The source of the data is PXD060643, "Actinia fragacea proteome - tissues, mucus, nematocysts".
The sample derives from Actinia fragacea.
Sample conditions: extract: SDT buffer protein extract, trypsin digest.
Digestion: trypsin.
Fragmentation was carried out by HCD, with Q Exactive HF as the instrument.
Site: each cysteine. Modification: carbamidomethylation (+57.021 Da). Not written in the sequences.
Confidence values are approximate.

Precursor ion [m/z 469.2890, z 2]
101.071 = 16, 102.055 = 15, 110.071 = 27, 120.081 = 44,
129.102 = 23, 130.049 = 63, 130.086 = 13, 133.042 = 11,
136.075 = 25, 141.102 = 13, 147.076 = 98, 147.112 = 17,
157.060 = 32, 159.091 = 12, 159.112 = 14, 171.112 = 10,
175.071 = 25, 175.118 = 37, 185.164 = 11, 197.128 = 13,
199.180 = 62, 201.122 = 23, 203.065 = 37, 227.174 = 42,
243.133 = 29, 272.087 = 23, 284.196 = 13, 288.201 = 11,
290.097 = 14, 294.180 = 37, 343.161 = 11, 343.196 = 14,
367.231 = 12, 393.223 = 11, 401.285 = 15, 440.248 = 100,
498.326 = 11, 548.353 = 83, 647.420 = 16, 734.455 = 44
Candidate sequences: {"IIVATPPVQ": 0.98}
Formula: C44H76N10O12; Mass error: -1.0 ppm; Explained intensity: 40%; Bond coverage: 4 of 8; Stretches of unproven order: V3-T5, P7-V8
Matched peaks:
* 101.07 = imm(Q)
* 130.05 = y1-17
* 147.08 = y1
* 199.18 = a2
* 227.17 = b2
* 284.20 = IVA internal
* 294.18 = PPV internal
* 343.20 = y3
* 440.25 = y4
* 498.33 = b5